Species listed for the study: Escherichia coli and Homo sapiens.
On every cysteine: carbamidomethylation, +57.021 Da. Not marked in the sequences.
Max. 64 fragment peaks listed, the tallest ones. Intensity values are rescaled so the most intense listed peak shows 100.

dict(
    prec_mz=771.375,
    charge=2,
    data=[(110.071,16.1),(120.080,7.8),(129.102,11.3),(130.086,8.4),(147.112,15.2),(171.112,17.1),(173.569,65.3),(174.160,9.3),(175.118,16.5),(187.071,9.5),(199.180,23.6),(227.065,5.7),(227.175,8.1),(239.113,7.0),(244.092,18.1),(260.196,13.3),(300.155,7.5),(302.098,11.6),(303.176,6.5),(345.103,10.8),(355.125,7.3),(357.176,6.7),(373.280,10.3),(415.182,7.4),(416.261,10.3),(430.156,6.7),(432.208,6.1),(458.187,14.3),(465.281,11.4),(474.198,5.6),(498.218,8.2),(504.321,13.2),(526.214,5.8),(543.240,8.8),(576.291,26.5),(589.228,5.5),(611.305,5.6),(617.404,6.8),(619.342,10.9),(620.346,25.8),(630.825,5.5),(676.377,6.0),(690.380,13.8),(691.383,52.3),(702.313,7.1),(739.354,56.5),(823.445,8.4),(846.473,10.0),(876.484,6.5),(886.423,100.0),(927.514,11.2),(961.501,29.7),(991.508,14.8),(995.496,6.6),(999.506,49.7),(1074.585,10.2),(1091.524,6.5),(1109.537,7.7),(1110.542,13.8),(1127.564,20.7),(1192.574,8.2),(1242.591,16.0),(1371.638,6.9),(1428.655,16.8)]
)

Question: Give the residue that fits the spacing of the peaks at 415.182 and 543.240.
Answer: The gap comes to 128.058. The residue that fits is glutamine (Q), residue mass 128.059.

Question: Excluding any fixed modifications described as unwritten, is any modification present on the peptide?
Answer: Modifications to report: none.

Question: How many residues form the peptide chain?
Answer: 12 residues long.

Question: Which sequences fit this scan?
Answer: IGEDQLFYCLQR
Assignment confidence: near certain
Not ruled out: none found

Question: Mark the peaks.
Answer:
imm(F)	120.080
b2	171.112
y1	175.118
internal GE	187.071
internal DQ	244.092
b3	300.155
internal GED	302.098
y2	303.176
internal DQL	357.176
b4	415.182
y3	416.261
internal GEDQ	430.156
b5-NH3	526.214
b5	543.240
y4	576.291
y5	739.354
y6	886.423
y7	999.506
y8-NH3	1110.542
y8	1127.564
y9	1242.591
y10	1371.638
y11	1428.655

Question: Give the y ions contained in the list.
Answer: y1, y2, y3, y4, y5, y6, y7, y8, y9, y10 and y11.

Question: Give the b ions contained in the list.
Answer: b2, b3, b4 and b5.

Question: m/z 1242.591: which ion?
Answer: Assignment for m/z 1242.591: y9, i.e. the last 9 residues (DQLFYCLQR), charge 1+.

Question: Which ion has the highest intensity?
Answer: The ion y6 accounts for m/z 886.423: the last 6 residues (FYCLQR), charge 1+.